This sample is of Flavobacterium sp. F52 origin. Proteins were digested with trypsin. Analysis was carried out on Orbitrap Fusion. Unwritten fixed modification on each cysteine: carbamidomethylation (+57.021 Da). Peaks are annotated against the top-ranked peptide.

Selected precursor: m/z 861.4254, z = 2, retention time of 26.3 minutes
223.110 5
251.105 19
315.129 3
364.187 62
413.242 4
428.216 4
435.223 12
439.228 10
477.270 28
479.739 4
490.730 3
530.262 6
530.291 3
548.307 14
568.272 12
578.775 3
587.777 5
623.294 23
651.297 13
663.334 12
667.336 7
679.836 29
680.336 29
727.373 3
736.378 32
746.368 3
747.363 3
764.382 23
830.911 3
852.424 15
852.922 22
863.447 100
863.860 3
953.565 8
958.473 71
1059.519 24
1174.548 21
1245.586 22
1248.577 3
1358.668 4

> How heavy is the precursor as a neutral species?
Applying (m/z − 1.00728) × 2 yields 1720.836 Da.

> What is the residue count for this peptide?
15 residues in total.

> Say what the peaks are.
439.228	y3 +YTR
568.272	y4 +E
667.336	y5 +V
958.473	y8 +PGH
479.739	y8^2+
1059.519	y9 +T
530.262	y9^2+
1174.548	y10 +D
587.777	y10^2+
1245.586	y11 +A
623.294	y11^2+
1358.668	y12 +I
679.836	y12^2+
736.378	y13^2+ +I
251.105	b2 +SY
364.187	b3 +I
477.270	b4 +I
548.307	b5 +A
663.334	b6 +D
764.382	b7 +T
578.775	y10-H2O^2+
727.373	y13-H2O^2+
530.291	b5-H2O
746.368	b7-H2O
223.110	a2
852.424	prec-H2O^2+
852.922	prec-NH3^2+
680.336	y12^2+ iso1

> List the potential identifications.
SYIIADTPGHVEYTR
Confidence: 0.99

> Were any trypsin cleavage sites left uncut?
No, none.